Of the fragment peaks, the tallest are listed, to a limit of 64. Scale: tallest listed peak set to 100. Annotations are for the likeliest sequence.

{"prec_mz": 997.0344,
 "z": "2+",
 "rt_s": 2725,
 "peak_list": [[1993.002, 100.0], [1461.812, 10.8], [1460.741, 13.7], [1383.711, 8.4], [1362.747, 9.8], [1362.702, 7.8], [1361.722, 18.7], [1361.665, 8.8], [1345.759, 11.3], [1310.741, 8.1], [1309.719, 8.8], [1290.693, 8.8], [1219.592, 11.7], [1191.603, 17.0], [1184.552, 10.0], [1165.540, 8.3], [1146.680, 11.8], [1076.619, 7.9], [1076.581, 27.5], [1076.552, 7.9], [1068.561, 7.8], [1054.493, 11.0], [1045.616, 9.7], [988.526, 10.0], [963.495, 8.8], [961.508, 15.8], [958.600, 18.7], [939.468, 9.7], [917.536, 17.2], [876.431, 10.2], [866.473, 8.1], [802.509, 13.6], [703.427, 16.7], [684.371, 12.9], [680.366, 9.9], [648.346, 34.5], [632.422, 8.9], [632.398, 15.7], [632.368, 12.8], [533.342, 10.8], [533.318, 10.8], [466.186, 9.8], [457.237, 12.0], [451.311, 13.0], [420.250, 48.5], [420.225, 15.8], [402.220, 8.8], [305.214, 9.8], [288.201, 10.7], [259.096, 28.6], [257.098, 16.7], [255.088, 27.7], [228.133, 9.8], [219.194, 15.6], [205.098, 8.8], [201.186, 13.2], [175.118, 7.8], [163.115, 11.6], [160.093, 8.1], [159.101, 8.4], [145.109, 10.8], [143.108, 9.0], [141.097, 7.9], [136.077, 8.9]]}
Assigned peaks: y1+ +R = 175.118, y5+ = 648.346, y8+ +SLD = 963.495, y9+ +L = 1076.581, y10+ +D = 1191.603, y11+ +V = 1290.693, y12+ +A = 1361.722, b1+ +(+304.21)-D = 420.250, b2+ +L = 533.318, b3+ +V = 632.398, b4+ +A = 703.427, b5+ +V = 802.509, b6+ +D = 917.536, b10+ = 1345.759, y3-NH3+ = 402.220, parent-NH3++ = 988.526, intact tag = 305.214
Likeliest peptide: (+304.21)-DLVAVDLSLDQTPFR
ID confidence: 99%
Could also be: none found
PTMs: an iTRAQ 8-plex tag on the N-terminus | Molecular formula: C82[13C]7H145N22[15N]O28 | Theoretical neutral mass: 1992.0835 Da | Precursor error: -14.7 ppm | Matched intensity: 31% | Backbone bonds with an ion: 9 of 14 | Observed mass: 1992.054 Da

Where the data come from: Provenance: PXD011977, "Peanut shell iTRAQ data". Sample source (organism): Arachis hypogaea. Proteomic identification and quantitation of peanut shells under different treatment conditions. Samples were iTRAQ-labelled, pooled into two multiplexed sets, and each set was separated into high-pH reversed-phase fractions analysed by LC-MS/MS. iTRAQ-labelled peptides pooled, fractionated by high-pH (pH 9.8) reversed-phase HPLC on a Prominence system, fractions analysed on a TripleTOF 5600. The sample: run type: fraction series; material: shell; extract: high-pH reversed-phase peptide fraction; itraq channels: mixed treatment conditions. The peptides come from proteins digested with trypsin. The instrument in this experiment was TripleTOF 5600.